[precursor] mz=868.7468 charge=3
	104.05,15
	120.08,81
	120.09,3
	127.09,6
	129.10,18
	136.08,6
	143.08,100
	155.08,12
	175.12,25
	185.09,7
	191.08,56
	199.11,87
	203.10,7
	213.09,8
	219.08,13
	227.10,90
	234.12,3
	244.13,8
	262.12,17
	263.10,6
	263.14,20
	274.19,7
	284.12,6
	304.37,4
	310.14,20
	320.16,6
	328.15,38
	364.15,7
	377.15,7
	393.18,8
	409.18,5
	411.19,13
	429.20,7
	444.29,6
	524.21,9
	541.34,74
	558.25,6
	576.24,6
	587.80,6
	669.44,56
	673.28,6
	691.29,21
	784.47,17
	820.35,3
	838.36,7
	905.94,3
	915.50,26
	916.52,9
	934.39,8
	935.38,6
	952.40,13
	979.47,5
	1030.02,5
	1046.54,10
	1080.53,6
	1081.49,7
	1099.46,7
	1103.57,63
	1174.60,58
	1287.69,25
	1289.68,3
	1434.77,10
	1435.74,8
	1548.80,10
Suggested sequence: SMPETTFDFNFLAGMMDKPGLVR - 0.99
Modifications: none
Elemental formula: C116H178N28O34S3
Calculated monoisotopic mass: 2603.2222 Da
Precursor error: -1.4 ppm
Cleavages seen: 18 of 22
Observed mass: 2603.219 Da
Residues the ladder does not order: S1-M2, P3-E4, D8-F9, G20-L21
Ion assignments: internal PE at 227.10, internal PE-CO at 199.11, immonium F at 120.08, y5 at 541.34, y10 at 1103.57, y11 at 1174.60, y6 at 669.44, a2 at 191.08, internal PET at 328.15, y8 at 915.50, y12 at 1287.69, y1 at 175.12, internal PETTFD at 691.29, internal PET-H2O at 310.14, y7 at 784.47, internal FN at 262.12, immonium M at 104.05, b2 at 219.08, internal PG at 155.08, y13 at 1434.77, y9 at 1046.54, y14 at 1548.80, internal FDFN at 524.21, internal DK at 244.13, internal TT at 203.10, internal TT-H2O at 185.09, internal PETT at 429.20, y2 at 274.19, internal TFD at 364.15, internal DFN at 377.15, internal PG-CO at 127.09, internal FD at 263.10, y4 at 444.29, y19^2 at 1080.53, y11^2 at 587.80, internal FNF at 409.18, y18^2 at 1030.02, y17^2 at 979.47, y16^2 at 905.94, internal FN-CO at 234.12

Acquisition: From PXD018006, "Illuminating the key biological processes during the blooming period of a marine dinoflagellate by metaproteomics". The sample was sourced from Prorocentrum donghaiense. Sample conditions: material: cells (field phytoplankton); setting: coastal sea, dinoflagellate bloom area; extract: tryptic peptides, high-pH reversed-phase fraction. The peptides result from digestion with trypsin. Peptides were fragmented with HCD and the spectra were recorded on Q Exactive HF.